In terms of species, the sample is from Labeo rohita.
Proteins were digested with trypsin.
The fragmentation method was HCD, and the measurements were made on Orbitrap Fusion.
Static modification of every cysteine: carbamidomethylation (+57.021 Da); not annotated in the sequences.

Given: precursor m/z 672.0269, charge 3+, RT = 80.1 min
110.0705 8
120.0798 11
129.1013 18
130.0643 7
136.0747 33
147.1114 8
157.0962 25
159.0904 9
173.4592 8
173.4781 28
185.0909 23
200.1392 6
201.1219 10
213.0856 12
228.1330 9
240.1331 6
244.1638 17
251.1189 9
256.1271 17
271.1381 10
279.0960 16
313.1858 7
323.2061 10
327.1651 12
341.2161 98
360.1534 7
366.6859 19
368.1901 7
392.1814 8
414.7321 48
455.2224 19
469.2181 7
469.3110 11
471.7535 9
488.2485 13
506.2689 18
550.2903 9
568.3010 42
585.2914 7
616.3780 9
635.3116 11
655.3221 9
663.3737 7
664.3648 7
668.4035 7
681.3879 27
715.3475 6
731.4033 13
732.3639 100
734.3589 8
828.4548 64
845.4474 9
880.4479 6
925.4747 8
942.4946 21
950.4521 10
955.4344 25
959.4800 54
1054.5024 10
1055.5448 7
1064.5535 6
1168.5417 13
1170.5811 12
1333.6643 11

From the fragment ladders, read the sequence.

The precursor has m/z 672.0269 and charge 3+, which gives a neutral mass of 2013.059 Da.

With water plus a proton (19.018) as the starting point, the y ladder from the C-terminus reads:
y1 147.1114: +128.0936 = K
y2 244.1638: +97.0524 = P
y3 341.2161: +97.0523 = P
y4 469.3110: +128.0949 = K
y5 616.3780: +147.0670 = F
y6 731.4033: +115.0253 = D
y7 828.4548: +97.0515 = P
y8 942.4946: +114.0398 = N
y(n) 1333.6643: +391.1697 = residues left unassigned
From the final y ion to the whole peptide (MH+): 680.40 = residues left unassigned

b ladder, read from the N-terminal end, beginning with a proton (1.007):
b2 185.0909: +184.0836 = a gap (could be P + S, in either order)
b3 256.1271: +71.0362 = A
b4 327.1651: +71.0380 = A
b5 455.2224: +128.0573 = Q
b6 568.3010: +113.0786 = L/I
b7 681.3879: +113.0869 = L/I
b9 959.4800: +278.0921 = a gap (could be D + Y, or F + M, or M + M(+15.99), in either order)

Between the cleavages of b 959.4800 and y 942.4946, by the precursor mass: 113.10 = L/I

Reading, N- to C-terminus: (184.0836 Da)AAQLL(278.0921 Da)LNPDFKPPK (unresolved stretches are given as masses). Mass does not tell L from I, so L stands for either.

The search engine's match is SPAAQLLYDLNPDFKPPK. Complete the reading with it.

184.0836: SP, 184.085 by calculation
278.0921: YD, 278.090 by calculation
Calculated mass 2013.057 Da; observed 2013.059 Da.

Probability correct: 99%
Labelled peaks:
* 147.1114 = y1
* 244.1638 = y2
* 341.2161 = y3
* 469.3110 = y4
* 616.3780 = y5
* 731.4033 = y6
* 828.4548 = y7
* 414.7321 = y7 2+
* 942.4946 = y8
* 471.7535 = y8 2+
* 1333.6643 = y11
* 185.0909 = b2
* 256.1271 = b3
* 327.1651 = b4
* 455.2224 = b5
* 568.3010 = b6
* 681.3879 = b7
* 959.4800 = b9
* 129.1013 = y1-H2O
* 323.2061 = y3-H2O
* 925.4747 = y8-NH3
* 550.2903 = b6-H2O
* 663.3737 = b7-H2O
* 664.3648 = b7-NH3
* 157.0962 = a2
* 228.1330 = a3
* 213.0856 = int PD
* 240.1331 = int PAA
* 271.1381 = int AAQ
* 279.0960 = int YD
* 313.1858 = int AQL
* 360.1534 = int PDF
* 368.1901 = int PAAQ
* 392.1814 = int LYD
* 488.2485 = int PDFK
* 120.0798 = imm. F
* 136.0747 = imm. Y